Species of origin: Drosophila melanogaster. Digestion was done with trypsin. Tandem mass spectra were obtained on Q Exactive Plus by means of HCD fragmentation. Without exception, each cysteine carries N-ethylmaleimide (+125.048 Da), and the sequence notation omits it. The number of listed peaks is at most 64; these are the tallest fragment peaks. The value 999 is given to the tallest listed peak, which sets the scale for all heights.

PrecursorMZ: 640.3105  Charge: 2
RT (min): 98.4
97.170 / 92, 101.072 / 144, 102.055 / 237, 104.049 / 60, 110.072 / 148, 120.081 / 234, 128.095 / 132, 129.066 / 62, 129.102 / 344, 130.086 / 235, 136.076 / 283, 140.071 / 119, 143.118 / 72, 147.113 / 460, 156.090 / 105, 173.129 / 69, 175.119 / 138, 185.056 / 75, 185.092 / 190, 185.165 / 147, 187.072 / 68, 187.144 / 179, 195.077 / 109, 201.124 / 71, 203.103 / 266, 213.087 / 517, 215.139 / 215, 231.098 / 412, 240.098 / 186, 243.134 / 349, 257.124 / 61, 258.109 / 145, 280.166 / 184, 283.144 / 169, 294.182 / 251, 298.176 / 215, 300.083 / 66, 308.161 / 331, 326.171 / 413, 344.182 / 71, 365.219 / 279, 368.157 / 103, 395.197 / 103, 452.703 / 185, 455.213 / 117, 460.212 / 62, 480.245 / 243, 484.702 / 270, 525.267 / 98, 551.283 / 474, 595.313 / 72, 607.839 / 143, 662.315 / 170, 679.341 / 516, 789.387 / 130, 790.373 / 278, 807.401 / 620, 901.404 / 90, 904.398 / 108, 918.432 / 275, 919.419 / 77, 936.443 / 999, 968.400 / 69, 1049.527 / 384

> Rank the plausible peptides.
{"ETIEQQADAFK": "confident, 99%"}

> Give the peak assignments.
imm(Q) 101.072, a1+ 102.055, imm(F) 120.081, y1-H2O+ 129.102, y1-NH3+ 130.086, y1+ 147.113, int. AD 187.072, int. TI-CO 187.144, a2+ 203.103, b2-H2O+ 213.087, int. TI 215.139, b2+ 231.098, int. EQ-H2O 240.098, int. IE 243.134, int. QQ 257.124, int. EQ 258.109, y2+ 294.182, b3-H2O+ 326.171, b3+ 344.182, y3+ 365.219, y7-H2O++ 395.197, b4-H2O+ 455.213, y8-NH3++ 460.212, y4+ 480.245, y9++ 525.267, y5+ 551.283, y6-NH3+ 662.315, y6+ 679.341, y7-H2O+ 789.387, y7-NH3+ 790.373, y7+ 807.401, y8-H2O+ 918.432, y8-NH3+ 919.419, y8+ 936.443, y9+ 1049.527

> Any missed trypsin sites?
No.

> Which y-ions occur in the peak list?
y1, y2, y3, y4, y5, y6, y7, y8 and y9.

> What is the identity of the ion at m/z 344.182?
Peak m/z 344.182 -> b3+: the first 3 residues (ETI), charge 1+.